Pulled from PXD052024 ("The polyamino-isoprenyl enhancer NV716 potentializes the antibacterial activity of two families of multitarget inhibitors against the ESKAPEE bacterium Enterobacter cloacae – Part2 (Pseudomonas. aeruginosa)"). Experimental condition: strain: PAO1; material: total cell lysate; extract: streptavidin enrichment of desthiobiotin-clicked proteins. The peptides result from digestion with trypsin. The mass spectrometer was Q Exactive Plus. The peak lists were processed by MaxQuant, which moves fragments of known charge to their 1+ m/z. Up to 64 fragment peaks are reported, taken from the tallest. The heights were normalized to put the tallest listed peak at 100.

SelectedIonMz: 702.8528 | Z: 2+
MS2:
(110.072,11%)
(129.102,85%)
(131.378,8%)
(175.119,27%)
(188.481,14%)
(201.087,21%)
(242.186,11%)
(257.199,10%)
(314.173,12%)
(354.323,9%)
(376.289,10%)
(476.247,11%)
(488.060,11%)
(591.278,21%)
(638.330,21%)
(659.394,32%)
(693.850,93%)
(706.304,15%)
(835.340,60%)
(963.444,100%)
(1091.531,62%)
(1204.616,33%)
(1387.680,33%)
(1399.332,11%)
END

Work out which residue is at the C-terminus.
That is arginine (R).

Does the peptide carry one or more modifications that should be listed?
Negative.

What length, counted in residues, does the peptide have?
The peptide is 12 residues long.

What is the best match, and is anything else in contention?
EALKKEDDEATR
Match confidence: confident

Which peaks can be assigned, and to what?
- y1, 175.119
- y4, 476.247
- y5, 591.278
- y6, 706.304
- y7, 835.340
- y8, 963.444
- y9, 1091.531
- y10, 1204.616
- y11²⁺, 638.330
- b2, 201.087
- b3, 314.173
- parent-H2O²⁺, 693.850
- int. LK, 242.186
- int. KK, 257.199